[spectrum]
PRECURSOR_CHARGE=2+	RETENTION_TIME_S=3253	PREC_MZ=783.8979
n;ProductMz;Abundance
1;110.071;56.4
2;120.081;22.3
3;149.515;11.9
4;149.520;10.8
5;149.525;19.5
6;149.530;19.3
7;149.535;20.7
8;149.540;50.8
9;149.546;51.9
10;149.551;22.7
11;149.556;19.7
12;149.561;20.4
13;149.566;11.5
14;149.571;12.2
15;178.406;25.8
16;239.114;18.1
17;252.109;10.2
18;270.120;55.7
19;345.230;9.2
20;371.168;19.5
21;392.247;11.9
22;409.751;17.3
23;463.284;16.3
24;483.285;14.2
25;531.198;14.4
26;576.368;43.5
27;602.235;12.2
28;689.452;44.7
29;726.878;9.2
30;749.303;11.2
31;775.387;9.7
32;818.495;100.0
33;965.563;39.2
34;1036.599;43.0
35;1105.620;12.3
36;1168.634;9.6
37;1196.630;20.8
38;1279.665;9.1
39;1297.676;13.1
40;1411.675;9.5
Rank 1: [+304.2071]-SALLEFAC[+57.0215]THN
Posterior probability: 99%
Modifications: a TMTpro tag on the N-terminus and carbamidomethylation on C8
Elemental formula: C62[13C]7H108N16[15N]2O21S
Error: -1.3 ppm
Backbone bonds with an ion: 9 of 10
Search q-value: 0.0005
From protein: Leucyl-cystinyl aminopeptidase (LNPEP, Q9UIQ6)
Residues: 821-831
Protein's organism: Homo sapiens
Observed mass: 1565.781 Da
Specificity: one end was not made by the enzyme
Ion assignments: 270.120 [y2] | 371.168 [y3] | 531.198 [y4] | 602.235 [y5] | 749.303 [y6] | 392.247 [b1] | 463.284 [b2] | 576.368 [b3] | 689.452 [b4] | 818.495 [b5] | 965.563 [b6] | 1036.599 [b7] | 1196.630 [b8] | 1297.676 [b9] | 252.109 [y2-H2O] | 1279.665 [b9-H2O] | 1168.634 [a8] | 775.387 [precursor-NH3^2+] | 239.114 [int. TH] | 110.071 [imm(H)] | 120.081 [imm(F)]

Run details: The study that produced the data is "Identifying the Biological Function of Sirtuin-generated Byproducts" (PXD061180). The material is from Homo sapiens. Experimental condition: strain: HCT116; material: cell lysate; extract: soluble fraction after 48-58 °C heat gradient; multiplexed treatments: water control, O-acetyl-ADP-ribose, ADP-ribose, nicotinamide, NAD, AMP (1 mM each). Peptides were generated by digestion with trypsin. The mass spectrometer used was Orbitrap Fusion Lumos, with HCD as the fragmentation method.